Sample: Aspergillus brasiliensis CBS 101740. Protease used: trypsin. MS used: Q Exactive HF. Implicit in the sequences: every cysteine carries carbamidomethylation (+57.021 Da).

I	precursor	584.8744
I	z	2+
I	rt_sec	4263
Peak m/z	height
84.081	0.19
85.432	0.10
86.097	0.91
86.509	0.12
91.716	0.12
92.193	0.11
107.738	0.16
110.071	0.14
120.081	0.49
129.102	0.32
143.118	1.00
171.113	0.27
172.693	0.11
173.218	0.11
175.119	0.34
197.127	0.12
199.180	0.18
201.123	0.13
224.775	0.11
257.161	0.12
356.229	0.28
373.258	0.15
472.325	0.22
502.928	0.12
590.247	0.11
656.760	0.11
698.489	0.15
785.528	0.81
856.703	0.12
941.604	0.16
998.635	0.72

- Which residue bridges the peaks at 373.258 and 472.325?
  Difference 99.067, in line with valine (V) (residue mass 99.068).

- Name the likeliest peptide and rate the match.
  1. GIGGVSLLVVVR (0.99)

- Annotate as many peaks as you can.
  y1 175.119
y3 373.258
y4 472.325
y6 698.489
y7 785.528
y9 941.604
y10 998.635
b2 171.113
y2-NH3 257.161
y3-NH3 356.229
a2 143.118
int SL 201.123
Imm-L/I 86.097

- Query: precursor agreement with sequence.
  The expected m/z is 584.8742, making the error +0.3 ppm.

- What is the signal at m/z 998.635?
  m/z: 998.635 | Ion: y10 | Description: the last 10 residues (GGVSLLVVVR), charge 1+

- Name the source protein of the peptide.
  Mannose-6-phosphate isomerase (ASPBRDRAFT_127322, A0A1L9UHV0), residues 371 to 382.

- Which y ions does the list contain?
  y1, y3, y4, y6, y7, y9 and y10.